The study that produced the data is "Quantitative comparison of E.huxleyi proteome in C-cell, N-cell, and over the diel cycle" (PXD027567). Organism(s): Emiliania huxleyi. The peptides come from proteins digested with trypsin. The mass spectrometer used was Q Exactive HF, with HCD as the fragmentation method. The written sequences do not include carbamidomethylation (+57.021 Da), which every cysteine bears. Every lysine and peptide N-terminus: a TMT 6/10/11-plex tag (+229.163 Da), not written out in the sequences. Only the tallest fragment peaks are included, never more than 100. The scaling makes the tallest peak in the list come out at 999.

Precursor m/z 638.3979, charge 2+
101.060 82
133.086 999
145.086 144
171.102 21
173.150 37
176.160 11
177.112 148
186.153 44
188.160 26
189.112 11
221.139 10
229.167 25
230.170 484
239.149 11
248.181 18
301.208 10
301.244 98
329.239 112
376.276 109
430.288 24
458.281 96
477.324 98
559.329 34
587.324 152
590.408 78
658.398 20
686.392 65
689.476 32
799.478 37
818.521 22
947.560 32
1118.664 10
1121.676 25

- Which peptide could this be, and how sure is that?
  VEEVLTK
Assignment confidence: 90%

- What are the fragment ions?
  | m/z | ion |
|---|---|
| 230.170 | cleaved tag |
| 587.324 | b3 |
| 329.239 | b1 |
| 376.276 | y1 |
| 301.244 | a1 |
| 477.324 | y2 |
| 458.281 | b2 |
| 590.408 | y3 |
| 686.392 | b4 |
| 799.478 | b5 |
| 559.329 | a3 |
| 947.560 | y6 |
| 689.476 | y4 |
| 430.288 | a2 |
| 818.521 | y5 |
| 658.398 | a4 |

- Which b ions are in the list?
  b1, b2, b3, b4 and b5.

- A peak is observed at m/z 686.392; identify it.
  Peak m/z 686.392 -> b4: the first 4 residues (VEEV), charge 1+.

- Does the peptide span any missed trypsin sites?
  Count: 0.

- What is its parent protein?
  Chaperone protein dnaK (dnaK, Q4G366), residues 559 to 565.